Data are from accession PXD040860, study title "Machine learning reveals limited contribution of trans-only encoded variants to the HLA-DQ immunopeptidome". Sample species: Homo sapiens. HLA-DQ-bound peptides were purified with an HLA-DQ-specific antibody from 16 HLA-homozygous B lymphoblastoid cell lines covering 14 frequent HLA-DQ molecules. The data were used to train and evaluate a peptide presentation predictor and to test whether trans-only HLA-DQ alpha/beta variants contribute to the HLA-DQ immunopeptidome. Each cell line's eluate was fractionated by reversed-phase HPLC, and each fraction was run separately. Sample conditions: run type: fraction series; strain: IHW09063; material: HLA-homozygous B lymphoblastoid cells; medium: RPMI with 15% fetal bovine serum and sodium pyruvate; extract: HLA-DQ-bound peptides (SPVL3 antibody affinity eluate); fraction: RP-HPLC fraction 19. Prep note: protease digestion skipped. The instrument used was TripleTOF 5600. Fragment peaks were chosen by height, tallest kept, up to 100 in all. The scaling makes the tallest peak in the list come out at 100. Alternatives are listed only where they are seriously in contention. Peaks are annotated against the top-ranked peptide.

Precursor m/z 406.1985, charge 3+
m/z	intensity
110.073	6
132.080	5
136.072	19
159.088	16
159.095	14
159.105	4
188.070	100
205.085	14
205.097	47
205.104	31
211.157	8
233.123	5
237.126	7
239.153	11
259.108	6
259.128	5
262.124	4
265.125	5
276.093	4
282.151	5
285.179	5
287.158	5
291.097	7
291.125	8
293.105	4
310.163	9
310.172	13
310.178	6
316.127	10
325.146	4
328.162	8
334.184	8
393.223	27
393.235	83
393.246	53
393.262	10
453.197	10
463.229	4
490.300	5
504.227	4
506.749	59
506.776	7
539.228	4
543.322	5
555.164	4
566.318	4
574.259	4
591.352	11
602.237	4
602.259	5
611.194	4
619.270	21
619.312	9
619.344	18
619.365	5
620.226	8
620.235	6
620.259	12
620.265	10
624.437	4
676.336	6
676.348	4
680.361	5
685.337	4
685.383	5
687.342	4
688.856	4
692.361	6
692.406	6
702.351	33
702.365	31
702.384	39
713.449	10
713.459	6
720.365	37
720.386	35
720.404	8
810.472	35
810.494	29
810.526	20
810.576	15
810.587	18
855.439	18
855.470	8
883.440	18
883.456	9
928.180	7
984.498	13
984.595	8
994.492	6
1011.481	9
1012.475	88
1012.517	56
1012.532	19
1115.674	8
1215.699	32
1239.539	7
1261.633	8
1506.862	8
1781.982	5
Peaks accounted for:
H immonium	110.07
W immonium	159.10
y1	205.10
b4-17(2+)	237.13
b2-17	239.15
b5(2+)	310.17
y2-18	316.13
internal VHP	334.18
b3	393.24
internal VHPE	463.23
b4	490.30
b8(2+)	506.75
b5	619.34
internal PETYE	620.26
b6-18	702.37
b6	720.39
b7	883.44
a8	984.50
b8-18	994.49
b8	1012.48
Sequence: RVHPETYEW
Probability: 99%
Modifications: none
Formula: C56H77N15O16
Intensity explained: 33%
Cleavages seen: 6 of 8
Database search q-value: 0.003
From protein: Transcription elongation factor SPT6 (SUPT6H, Q7KZ85)
Location: 1057-1065
Protein's organism: Homo sapiens